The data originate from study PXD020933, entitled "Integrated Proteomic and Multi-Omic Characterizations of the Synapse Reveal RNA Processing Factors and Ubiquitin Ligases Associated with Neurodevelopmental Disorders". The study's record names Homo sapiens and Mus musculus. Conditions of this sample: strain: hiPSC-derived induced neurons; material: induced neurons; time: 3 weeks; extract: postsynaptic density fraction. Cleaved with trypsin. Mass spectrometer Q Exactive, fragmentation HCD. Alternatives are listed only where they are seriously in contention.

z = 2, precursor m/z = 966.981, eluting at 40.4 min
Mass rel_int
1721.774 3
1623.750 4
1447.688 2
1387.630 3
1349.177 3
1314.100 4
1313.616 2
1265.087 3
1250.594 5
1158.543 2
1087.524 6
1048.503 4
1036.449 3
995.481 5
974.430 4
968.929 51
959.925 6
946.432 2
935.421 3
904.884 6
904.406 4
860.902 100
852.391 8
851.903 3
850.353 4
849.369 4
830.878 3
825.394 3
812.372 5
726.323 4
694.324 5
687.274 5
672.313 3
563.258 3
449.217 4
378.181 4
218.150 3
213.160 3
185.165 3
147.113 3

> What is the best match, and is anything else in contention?
VLPPNTTQEQVYNAC(+57.02)AK
Confidence in the match: secure

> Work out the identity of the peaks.
147.11,y1
185.17,a2
213.16,b2
218.15,y2
378.18,y3
449.22,y4
563.26,y5
726.32,y6
812.37,y14(2+)
825.39,y7
851.90,y15-18(2+)
852.39,y15-17(2+)
860.90,y15(2+)
1623.75,y14